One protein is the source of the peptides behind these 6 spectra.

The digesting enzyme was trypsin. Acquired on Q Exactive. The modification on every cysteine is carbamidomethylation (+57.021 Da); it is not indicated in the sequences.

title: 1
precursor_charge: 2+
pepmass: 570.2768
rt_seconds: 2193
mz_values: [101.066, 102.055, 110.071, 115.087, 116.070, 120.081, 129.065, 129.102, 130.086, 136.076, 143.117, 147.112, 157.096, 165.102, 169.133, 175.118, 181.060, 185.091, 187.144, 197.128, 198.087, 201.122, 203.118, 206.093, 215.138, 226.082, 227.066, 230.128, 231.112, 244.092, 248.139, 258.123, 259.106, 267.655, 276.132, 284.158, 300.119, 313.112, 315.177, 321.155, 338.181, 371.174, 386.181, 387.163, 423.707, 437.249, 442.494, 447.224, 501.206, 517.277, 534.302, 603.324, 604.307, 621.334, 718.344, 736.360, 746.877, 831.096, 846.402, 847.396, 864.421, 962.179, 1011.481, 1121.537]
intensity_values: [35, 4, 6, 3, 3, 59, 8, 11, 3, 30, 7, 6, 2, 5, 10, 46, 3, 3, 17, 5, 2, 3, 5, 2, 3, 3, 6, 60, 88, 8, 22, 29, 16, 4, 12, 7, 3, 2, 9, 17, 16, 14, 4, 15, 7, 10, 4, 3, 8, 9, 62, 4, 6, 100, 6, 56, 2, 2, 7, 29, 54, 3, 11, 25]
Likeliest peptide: QFQDSPVYR, 0.99
Matched peaks:
- 175.118: y1
- 338.181: y2
- 437.249: y3
- 534.302: y4
- 267.655: y4^2
- 621.334: y5
- 736.360: y6
- 864.421: y7
- 1011.481: y8
- 276.132: b2
- 321.155: y2-NH3
- 517.277: y4-NH3
- 603.324: y5-H2O
- 604.307: y5-NH3
- 718.344: y6-H2O
- 846.402: y7-H2O
- 847.396: y7-NH3
- 423.707: y7-H2O^2
- 258.123: b2-H2O
- 259.106: b2-NH3
- 386.181: b3-H2O
- 387.163: b3-NH3
- 501.206: b4-H2O
- 248.139: a2
- 157.096: int. SP-CO
- 169.133: int. PV-CO
- 185.091: int. SP
- 197.128: int. PV
- 244.092: int. QD
- 284.158: int. SPV
- 300.119: int. DSP
- 447.224: int. SPVY
- 120.081: Imm-F
- 136.076: Imm-Y

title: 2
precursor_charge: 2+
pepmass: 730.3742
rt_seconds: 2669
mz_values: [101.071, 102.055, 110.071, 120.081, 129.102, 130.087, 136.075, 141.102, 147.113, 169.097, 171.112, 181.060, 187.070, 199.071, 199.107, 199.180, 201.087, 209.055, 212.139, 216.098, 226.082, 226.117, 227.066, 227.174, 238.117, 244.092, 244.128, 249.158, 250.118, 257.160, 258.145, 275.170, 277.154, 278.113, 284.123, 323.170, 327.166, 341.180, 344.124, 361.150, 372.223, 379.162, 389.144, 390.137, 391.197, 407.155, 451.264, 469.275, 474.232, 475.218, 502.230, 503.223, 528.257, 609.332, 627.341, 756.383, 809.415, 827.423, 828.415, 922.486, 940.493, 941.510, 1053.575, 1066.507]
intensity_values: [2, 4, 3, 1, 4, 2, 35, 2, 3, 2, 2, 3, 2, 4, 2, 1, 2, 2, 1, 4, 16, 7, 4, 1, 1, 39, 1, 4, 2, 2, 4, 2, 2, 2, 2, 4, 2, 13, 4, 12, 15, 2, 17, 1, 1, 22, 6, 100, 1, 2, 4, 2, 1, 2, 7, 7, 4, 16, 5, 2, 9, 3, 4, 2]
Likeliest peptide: ENYLIAEGTPPQK, 0.99
Matched peaks:
- 147.113: y1
- 275.170: y2
- 372.223: y3
- 469.275: y4
- 627.341: y6
- 756.383: y7
- 827.423: y8
- 244.092: b2
- 407.155: b3
- 129.102: y1-H2O
- 130.087: y1-NH3
- 257.160: y2-H2O
- 258.145: y2-NH3
- 451.264: y4-H2O
- 609.332: y6-H2O
- 809.415: y8-H2O
- 226.082: b2-H2O
- 227.066: b2-NH3
- 389.144: b3-H2O
- 502.230: b4-H2O
- 102.055: a1
- 216.098: a2
- 379.162: a3
- 171.112: int. TP-CO
- 187.070: int. EG
- 199.107: int. TP
- 199.180: int. LI-CO
- 201.087: int. AE
- 226.117: int. PQ
- 227.174: int. LI
- 249.158: int. YL-CO
- 250.118: int. NY-CO
- 277.154: int. YL
- 278.113: int. NY
- 323.170: int. PPQ
- 391.197: int. NYL
- 101.071: Imm-Q
- 136.075: Imm-Y

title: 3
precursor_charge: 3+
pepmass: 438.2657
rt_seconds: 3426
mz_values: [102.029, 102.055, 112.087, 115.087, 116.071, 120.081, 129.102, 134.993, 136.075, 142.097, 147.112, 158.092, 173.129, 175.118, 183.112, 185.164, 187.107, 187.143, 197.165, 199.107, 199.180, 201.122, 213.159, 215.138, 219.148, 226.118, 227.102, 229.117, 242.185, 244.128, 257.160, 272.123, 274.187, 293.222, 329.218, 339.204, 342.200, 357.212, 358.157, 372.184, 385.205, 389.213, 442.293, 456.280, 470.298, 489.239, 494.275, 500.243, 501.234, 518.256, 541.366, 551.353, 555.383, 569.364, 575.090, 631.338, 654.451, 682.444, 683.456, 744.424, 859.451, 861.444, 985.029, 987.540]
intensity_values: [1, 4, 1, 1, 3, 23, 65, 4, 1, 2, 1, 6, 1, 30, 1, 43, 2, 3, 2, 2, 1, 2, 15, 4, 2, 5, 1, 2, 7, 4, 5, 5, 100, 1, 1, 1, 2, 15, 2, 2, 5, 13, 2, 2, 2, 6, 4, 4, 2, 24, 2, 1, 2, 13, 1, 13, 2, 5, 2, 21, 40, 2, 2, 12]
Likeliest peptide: IVIKDIIEDVR, 0.99
Matched peaks:
- 175.118: y1
- 274.187: y2
- 389.213: y3
- 518.256: y4
- 631.338: y5
- 744.424: y6
- 859.451: y7
- 987.540: y8
- 494.275: y8^2
- 213.159: b2
- 569.364: b5
- 682.444: b6
- 158.092: y1-NH3
- 257.160: y2-NH3
- 372.184: y3-NH3
- 500.243: y4-H2O
- 501.234: y4-NH3
- 551.353: b5-H2O
- 185.164: a2
- 541.366: a5
- 654.451: a6
- 201.122: int. DI-CO
- 229.117: int. DI
- 242.185: int. IK
- 244.128: int. KD
- 342.200: int. DII
- 357.212: int. IKD
- 456.280: int. VIKD
- 470.298: int. IKDI
- 102.055: Imm-E
- 112.087: Imm-R-NH3

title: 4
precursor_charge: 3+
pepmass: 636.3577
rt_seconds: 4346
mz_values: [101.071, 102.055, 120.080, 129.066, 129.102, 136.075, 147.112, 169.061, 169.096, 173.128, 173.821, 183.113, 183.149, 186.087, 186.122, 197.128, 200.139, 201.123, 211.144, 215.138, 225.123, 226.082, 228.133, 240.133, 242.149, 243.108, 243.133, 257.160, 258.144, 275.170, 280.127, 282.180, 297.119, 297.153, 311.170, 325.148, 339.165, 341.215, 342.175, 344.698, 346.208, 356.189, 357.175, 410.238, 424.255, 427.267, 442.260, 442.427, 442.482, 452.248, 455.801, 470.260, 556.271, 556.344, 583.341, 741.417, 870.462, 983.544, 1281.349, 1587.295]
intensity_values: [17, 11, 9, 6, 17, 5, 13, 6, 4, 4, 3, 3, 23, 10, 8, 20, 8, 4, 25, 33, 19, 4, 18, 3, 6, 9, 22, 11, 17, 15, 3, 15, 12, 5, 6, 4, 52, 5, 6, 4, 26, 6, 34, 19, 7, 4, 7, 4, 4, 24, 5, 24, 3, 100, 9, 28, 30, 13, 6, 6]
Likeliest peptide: ELNLIQNVIEGQPLAQK, 0.99
Matched peaks:
- 147.112: y1
- 275.170: y2
- 346.208: y3
- 556.344: y5
- 741.417: y7
- 870.462: y8
- 983.544: y9
- 243.133: b2
- 357.175: b3
- 470.260: b4
- 583.341: b5
- 129.102: y1-H2O
- 257.160: y2-H2O
- 258.144: y2-NH3
- 442.260: y4-NH3
- 225.123: b2-H2O
- 339.165: b3-H2O
- 452.248: b4-H2O
- 102.055: a1
- 215.138: a2
- 183.149: int. PL-CO
- 186.087: int. GQ
- 200.139: int. LN-CO
- 211.144: int. PL
- 228.133: int. LN
- 242.149: int. IQ
- 243.108: int. QN
- 282.180: int. PLA
- 341.215: int. LNL
- 342.175: int. QNV
- 356.189: int. IQN
- 410.238: int. QPLA
- 101.071: Imm-Q

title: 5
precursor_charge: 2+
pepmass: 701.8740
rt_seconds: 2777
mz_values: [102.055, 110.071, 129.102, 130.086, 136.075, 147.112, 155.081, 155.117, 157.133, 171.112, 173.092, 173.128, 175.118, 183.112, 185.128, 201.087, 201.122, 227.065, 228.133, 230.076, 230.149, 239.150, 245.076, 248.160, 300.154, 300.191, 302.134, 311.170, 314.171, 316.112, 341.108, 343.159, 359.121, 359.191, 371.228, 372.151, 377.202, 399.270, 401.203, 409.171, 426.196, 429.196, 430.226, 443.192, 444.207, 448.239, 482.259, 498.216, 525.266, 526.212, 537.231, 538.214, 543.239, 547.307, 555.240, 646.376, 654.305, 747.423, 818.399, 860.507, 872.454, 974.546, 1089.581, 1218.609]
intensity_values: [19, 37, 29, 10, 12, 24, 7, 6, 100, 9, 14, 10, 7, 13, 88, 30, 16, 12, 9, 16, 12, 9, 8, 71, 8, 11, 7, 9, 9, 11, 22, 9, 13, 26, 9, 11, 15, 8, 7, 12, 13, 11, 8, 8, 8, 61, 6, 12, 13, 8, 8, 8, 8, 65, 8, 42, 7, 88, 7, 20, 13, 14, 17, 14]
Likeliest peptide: LAEDNLTVVAETK, 0.99
Matched peaks:
- 147.112: y1
- 248.160: y2
- 377.202: y3
- 448.239: y4
- 547.307: y5
- 646.376: y6
- 747.423: y7
- 860.507: y8
- 974.546: y9
- 1089.581: y10
- 1218.609: y11
- 185.128: b2
- 314.171: b3
- 429.196: b4
- 543.239: b5
- 129.102: y1-H2O
- 130.086: y1-NH3
- 230.149: y2-H2O
- 359.191: y3-H2O
- 430.226: y4-H2O
- 526.212: b5-NH3
- 157.133: a2
- 401.203: a4
- 171.112: int. VA
- 173.092: int. AE-CO
- 173.128: int. TV-CO
- 183.112: int. TV-H2O
- 201.087: int. AE
- 201.122: int. TV
- 227.065: int. ED-H2O
- 228.133: int. NL
- 230.076: int. DN
- 245.076: int. ED
- 300.154: int. VAE
- 300.191: int. TVV
- 302.134: int. AET
- 316.112: int. AED
- 341.108: int. EDN-H2O
- 343.159: int. DNL
- 359.121: int. EDN
- 371.228: int. TVVA
- 444.207: int. DNLT
- 102.055: Imm-E

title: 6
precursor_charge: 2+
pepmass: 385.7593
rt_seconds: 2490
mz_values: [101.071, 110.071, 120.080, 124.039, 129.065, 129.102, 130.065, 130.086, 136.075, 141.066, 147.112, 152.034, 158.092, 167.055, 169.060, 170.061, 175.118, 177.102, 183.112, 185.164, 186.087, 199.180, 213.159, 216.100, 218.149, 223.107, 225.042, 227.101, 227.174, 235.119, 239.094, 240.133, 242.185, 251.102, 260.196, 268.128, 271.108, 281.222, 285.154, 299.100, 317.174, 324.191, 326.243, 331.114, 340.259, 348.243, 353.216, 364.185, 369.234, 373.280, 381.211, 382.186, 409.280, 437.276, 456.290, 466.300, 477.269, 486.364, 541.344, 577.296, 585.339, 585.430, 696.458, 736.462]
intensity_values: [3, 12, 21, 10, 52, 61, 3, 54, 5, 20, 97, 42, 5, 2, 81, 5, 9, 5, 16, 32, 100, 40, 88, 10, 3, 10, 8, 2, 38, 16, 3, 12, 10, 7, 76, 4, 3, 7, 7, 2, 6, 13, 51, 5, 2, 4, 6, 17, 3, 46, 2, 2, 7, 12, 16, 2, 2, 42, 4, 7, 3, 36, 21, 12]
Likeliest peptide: GQVLLIK, 0.99
Matched peaks:
- 147.112: y1
- 260.196: y2
- 373.280: y3
- 486.364: y4
- 585.430: y5
- 186.087: b2
- 285.154: b3
- 129.102: y1-H2O
- 130.086: y1-NH3
- 242.185: y2-H2O
- 696.458: y6-NH3
- 169.060: b2-NH3
- 268.128: b3-NH3
- 381.211: b4-NH3
- 158.092: a2
- 185.164: int. VL-CO
- 199.180: int. LL-CO
- 213.159: int. VL
- 227.174: int. LL
- 326.243: int. VLL
- 340.259: int. LLI
- 101.071: Imm-Q

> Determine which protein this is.
RNA-binding protein KhpB N-terminal domain-containing protein (HMPREF9195_00322, A0AA87TH49, Treponema medium).

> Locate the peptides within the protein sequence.
QFQDSPVYR (230-238), ENYLIAEGTPPQK (239-251), ELNLIQNVIEGQPLAQK (282-298), LAEDNLTVVAETK (333-345), GQVLLIK (346-352), IVIKDIIEDVR (608-618).

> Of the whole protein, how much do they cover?
They account for 70 of the protein's 657 residues (11%).